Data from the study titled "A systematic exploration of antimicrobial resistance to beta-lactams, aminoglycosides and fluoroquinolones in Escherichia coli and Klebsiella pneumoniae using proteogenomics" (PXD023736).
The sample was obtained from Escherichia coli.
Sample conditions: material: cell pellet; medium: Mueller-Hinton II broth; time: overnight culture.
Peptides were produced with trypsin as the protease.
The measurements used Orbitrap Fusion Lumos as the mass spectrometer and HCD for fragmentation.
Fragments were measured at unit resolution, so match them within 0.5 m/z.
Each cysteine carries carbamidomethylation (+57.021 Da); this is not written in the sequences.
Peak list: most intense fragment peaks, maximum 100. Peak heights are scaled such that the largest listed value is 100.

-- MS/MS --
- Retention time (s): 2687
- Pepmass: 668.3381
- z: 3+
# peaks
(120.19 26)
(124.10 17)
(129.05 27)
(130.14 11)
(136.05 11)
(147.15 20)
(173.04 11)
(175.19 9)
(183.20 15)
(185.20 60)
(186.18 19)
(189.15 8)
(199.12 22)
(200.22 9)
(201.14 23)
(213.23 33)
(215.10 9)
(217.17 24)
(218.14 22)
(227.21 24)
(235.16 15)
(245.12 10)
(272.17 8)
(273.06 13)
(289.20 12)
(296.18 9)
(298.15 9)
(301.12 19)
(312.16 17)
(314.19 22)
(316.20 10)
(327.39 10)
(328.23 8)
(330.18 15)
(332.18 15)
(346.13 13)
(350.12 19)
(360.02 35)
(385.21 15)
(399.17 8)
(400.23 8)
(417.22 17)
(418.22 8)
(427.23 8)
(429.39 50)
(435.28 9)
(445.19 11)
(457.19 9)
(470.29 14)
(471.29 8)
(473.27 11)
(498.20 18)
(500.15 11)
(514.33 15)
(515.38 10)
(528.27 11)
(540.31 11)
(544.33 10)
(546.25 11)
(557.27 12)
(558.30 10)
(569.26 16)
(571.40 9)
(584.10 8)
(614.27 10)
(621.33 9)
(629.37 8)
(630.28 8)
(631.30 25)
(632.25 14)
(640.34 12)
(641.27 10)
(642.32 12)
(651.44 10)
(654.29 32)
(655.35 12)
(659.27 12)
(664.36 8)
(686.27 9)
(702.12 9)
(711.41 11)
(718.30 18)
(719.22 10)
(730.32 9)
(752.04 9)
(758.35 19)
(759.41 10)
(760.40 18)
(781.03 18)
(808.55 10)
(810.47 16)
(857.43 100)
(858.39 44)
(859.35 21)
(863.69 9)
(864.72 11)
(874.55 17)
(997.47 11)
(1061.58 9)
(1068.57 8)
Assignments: 147.15 -> y1+ +K, 218.14 -> y2+ +A, 289.20 -> y3+ +A, 360.02 -> y4+ +A, 473.27 -> y5+ +L, 544.33 -> y6+ +A, 631.30 -> y7+ +S, 760.40 -> y8+ +E, 857.43 -> y9+ +P, 1061.58 -> y11+ +GM(ox), 213.23 -> b2+ +LV, 314.19 -> b3+ +T, 629.37 -> b6+ +DEA, 758.35 -> b7+ +E, 129.05 -> y1-H2O+, 201.14 -> y2-NH3+, 272.17 -> y3-NH3+, 296.18 -> b3-H2O+, 427.23 -> b8-H2O++, 185.20 -> a2+, 429.39 -> y9++ or b4+, 730.32 -> b14++ or a7+, 759.41 -> b7+ iso1, 858.39 -> y9+ iso1
Sequence: LVTDEAELAGM(ox)PESALAAAK
P(correct): 99%
Chemical formula: C85H143N21O32S; Error: -0.2 ppm; Bond coverage: 14 of 19; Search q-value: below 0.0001; Taxon: Escherichia coli; Measured neutral mass: 2001.992 Da